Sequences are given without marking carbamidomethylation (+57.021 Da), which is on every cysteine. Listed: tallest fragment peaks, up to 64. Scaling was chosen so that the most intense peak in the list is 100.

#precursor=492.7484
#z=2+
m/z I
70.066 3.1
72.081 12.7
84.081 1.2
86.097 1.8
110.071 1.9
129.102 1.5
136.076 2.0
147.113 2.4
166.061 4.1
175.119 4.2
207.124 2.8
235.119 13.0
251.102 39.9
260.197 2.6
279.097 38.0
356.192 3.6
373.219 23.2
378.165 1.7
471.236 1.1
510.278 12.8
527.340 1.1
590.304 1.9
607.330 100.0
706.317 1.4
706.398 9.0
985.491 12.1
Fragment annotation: 175.119 (y1), 373.219 (y3), 510.278 (y4), 607.330 (y5), 706.398 (y6), 279.097 (b2), 378.165 (b3), 356.192 (y3-NH3), 590.304 (y5-NH3), 251.102 (a2), 207.124 (PH-CO internal), 235.119 (PH internal), 70.066 (imm. P), 72.081 (imm. V), 110.071 (imm. H), 136.076 (imm. Y)
Top hit: DYVPHPTR
Confidence: very high
Molecular formula: C44H65N13O13 | Mass error: -0.2 ppm | Bond coverage: 5 of 7 | Protein match: dolichyl-phosphooligosaccharide-protein glycotransferase (NVIE_025270, A0A060HUN4) | Protein positions: 724-731 | Precursor neutral mass: 983.482 Da

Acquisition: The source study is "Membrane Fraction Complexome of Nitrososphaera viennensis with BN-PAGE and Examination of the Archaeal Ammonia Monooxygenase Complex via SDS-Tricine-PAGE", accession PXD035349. The sample is from Nitrososphaera viennensis EN76. Sample conditions: strain: EN76; material: membrane fraction; medium: freshwater medium with ammonium chloride and pyruvate; setting: continuous bioreactor culture; extract: n-dodecyl-beta-D-maltoside solubilised membrane proteins, gel bands. The protease here was trypsin. Acquisition instrument: Q Exactive HF. Where isotope peaks gave a fragment's charge, it was converted to its singly charged m/z.